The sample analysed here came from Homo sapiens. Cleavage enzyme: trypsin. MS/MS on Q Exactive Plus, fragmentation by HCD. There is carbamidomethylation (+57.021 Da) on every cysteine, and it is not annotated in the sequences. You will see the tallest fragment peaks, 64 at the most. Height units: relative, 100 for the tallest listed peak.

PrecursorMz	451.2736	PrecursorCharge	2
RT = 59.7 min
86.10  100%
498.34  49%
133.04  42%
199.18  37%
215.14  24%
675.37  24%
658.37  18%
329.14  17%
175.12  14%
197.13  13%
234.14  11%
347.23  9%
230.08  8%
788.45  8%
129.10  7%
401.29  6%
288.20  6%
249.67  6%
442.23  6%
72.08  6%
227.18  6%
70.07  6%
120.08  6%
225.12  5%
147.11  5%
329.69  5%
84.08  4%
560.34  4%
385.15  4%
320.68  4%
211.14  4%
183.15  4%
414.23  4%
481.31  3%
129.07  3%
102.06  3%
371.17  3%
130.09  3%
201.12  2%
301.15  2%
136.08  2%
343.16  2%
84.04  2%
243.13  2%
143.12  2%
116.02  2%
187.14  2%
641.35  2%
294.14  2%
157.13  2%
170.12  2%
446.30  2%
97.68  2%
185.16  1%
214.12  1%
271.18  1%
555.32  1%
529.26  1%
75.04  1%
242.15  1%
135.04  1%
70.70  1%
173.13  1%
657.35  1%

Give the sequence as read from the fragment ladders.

Precursor m/z = 451.2736, charge = 2+, neutral mass = 900.533 Da.

y ions read from the C-terminal end; the starting point is water plus a proton (19.018):
y1 147.11: +128.09 = K
y2 234.14: +87.03 = S
y3 347.23: +113.09 = L/I
y4 446.30: +99.07 = V
y5 560.34: +114.04 = N
y6 675.37: +115.03 = a mass that would fit D
y7 788.45: +113.08 = L/I
Difference between MH+ and the last y ion: 113.09 = L/I

b ladder, starting at 1.007 for a proton, read from the N-terminus:
b2 227.18: +226.17 = a mass that would fit L/I + L/I
b? 555.32: +328.14 = residues left unassigned
Subtract the last b ion from the whole peptide (MH+, less water): 328.21 = residues left unassigned

These steps get as far as LL(115.03 Da)NVLSK, leaving the gaps open. Read L as L or I.

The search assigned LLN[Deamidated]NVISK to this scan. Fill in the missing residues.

The gap of 115.03 is N[Deamidated], calculated 115.027.
Its calculated mass is 900.528 Da, and the precursor gives 900.533.

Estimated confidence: 0.98
Identified fragments: 72.08: immonium V; 84.08: immonium K-NH3; 86.10: immonium L/I; 129.10: y1-H2O; 130.09: y1-NH3; 147.11: y1; 173.13: int(IS-CO); 199.18: a2; 201.12: int(IS); 214.12: int(NV); 215.14: y4-NH3²⁺; 227.18: b2; 230.08: int(N[Deamidated]N); 234.14: y2; 329.14: int(N[Deamidated]NV); 343.16: int(LN[Deamidated]N); 347.23: y3; 414.23: int(NVIS); 442.23: int(LN[Deamidated]NV); 446.30: y4; 555.32: b5; 560.34: y5; 657.35: y6-H2O; 675.37: y6; 788.45: y7